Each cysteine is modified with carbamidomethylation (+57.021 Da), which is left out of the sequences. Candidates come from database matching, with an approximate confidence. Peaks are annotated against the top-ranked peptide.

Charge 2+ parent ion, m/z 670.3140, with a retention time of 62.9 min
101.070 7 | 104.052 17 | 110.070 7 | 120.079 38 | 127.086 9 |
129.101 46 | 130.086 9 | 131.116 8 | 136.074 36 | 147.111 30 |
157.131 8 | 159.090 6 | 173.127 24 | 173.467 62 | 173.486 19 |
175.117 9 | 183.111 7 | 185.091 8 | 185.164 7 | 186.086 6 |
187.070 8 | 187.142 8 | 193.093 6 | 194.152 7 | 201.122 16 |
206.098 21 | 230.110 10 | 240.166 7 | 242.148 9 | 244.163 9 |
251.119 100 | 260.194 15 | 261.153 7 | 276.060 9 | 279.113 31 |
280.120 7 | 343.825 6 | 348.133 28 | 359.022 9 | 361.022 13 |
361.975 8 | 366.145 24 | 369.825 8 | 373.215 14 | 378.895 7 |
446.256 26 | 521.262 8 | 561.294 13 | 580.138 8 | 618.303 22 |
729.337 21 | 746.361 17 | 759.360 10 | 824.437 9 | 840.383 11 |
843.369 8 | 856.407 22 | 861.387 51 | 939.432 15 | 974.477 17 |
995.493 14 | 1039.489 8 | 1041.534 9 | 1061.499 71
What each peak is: [(101.070, "imm. Q"), (104.052, "imm. M"), (120.079, "imm. F"), (129.101, "y1-H2O"), (130.086, "y1-NH3"), (147.111, "y1"), (173.127, "int. SI-CO"), (183.111, "int. SI-H2O"), (186.086, "int. QG"), (187.070, "int. GE"), (201.122, "int. SI"), (251.119, "a2"), (260.194, "y2"), (279.113, "b2"), (348.133, "b3-H2O"), (366.145, "b3"), (446.256, "y4"), (618.303, "y6"), (729.337, "y7-NH3"), (746.361, "y7"), (843.369, "y8-H2O"), (861.387, "y8"), (974.477, "y9"), (1061.499, "y10")]
Assignment: MFSIDQGN[Deamidated]GEIK
Conf.: 98%
PTMs: deamidation on N8
Theoretical neutral mass: 1338.6126 Da
Precursor mass error: +0.7 ppm
Intensity explained: 57%
Bonds covered: 8 of 11
Precursor neutral mass: 1338.613 Da
Stretches of unproven order: M1-F2, G7-N8, G9-E10

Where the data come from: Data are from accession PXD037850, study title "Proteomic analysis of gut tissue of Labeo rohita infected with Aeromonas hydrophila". This sample is of Labeo rohita origin. Recorded for this sample: material: intestine tissue; treatment: vehicle (PBS injection); time: 48 hours post infection. The peptides result from digestion with trypsin. Fragmentation by HCD; spectra measured on Orbitrap Fusion.